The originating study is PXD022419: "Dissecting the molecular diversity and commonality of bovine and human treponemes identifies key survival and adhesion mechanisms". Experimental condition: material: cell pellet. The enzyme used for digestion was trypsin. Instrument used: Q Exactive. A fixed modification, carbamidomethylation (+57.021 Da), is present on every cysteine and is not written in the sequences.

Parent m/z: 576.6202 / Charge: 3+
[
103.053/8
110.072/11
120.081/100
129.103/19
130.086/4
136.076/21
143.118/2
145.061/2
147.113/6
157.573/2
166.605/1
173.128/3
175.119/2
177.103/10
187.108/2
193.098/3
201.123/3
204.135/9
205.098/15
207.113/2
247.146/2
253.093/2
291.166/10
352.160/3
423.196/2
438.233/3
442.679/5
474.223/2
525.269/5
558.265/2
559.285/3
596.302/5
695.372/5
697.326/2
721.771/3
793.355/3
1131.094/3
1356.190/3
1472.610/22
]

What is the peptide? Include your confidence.
1) FGVSGYGIDHVASFSGK | 0.99

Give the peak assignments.
- 147.113: y1
- 204.135: y2
- 291.166: y3
- 438.233: y4
- 525.269: y5
- 596.302: y6
- 695.372: y7
- 559.285: y11++
- 205.098: b2
- 129.103: y1-H2O
- 130.086: y1-NH3
- 187.108: y2-NH3
- 177.103: a2
- 145.061: SG internal
- 253.093: DH internal
- 352.160: DHV internal
- 423.196: GIDH internal
- 110.072: H immonium
- 120.081: F immonium
- 136.076: Y immonium

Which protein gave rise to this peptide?
Alpha-2-macroglobulin domain-containing protein (HMPREF9195_01660, A0AA87NR55, Treponema medium), residues 867 to 883.

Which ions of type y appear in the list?
y1, y2, y3, y4, y5, y6, y7 and y11.

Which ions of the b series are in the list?
b2.